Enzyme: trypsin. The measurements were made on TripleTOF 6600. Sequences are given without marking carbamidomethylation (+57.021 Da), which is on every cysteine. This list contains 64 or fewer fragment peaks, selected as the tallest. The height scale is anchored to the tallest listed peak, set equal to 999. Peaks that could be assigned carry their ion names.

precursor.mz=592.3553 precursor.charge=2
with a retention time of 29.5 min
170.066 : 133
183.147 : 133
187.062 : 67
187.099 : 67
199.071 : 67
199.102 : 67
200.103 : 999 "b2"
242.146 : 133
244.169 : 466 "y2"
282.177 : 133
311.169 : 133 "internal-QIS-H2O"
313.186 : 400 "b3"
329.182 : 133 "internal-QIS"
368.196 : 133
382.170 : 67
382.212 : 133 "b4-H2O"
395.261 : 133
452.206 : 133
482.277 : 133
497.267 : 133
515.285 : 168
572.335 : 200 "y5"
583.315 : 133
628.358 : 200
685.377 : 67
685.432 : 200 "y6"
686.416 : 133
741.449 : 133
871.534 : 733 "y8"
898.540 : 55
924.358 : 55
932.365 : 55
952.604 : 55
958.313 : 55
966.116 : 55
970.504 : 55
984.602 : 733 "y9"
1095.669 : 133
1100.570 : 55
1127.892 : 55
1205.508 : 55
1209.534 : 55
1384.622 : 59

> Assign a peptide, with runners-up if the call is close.
AQISVLQSLPK
Match confidence: 99%
Alternative assignments: none found

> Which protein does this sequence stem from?
Glycosyltransferase (UGT72B18, A0A3Q7K7M4), residues 58 to 68.

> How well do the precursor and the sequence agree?
Theoretical m/z 592.3559; mass error -1.0 ppm.

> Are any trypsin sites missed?
Zero.

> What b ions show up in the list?
b2 and b3.